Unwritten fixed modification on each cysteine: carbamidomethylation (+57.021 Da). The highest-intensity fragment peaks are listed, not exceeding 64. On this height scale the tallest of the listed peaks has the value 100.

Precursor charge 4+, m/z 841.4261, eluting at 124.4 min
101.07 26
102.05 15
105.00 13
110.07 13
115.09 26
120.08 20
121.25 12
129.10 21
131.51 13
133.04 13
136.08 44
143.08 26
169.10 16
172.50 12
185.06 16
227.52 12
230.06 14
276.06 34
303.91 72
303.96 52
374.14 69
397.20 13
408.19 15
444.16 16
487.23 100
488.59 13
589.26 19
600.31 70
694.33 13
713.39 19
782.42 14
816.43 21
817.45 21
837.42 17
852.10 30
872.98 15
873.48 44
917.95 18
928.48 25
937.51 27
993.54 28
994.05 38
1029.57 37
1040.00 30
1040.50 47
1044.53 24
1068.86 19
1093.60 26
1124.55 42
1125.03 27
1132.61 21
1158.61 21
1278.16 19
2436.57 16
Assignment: AAQEDKAGNYEEALQLYQHAVQYFLHVVK (tentative, 60%)
Measured neutral mass: 3361.675 Da
Assigned peaks: 101.07 is Q immonium, 102.05 is E immonium, 110.07 is H immonium, 115.09 is a2, 120.08 is F immonium, 129.10 is y1-H2O, 136.08 is Y immonium, 143.08 is b2, 589.26 is b11²⁺, 816.43 is y13²⁺, 872.98 is y14²⁺, 928.48 is y15-NH3²⁺, 993.54 is y16²⁺, 1093.60 is y18²⁺

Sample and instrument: This one is from Mus musculus. Peptides were produced with trypsin as the protease. Acquired on Q Exactive HF-X with HCD.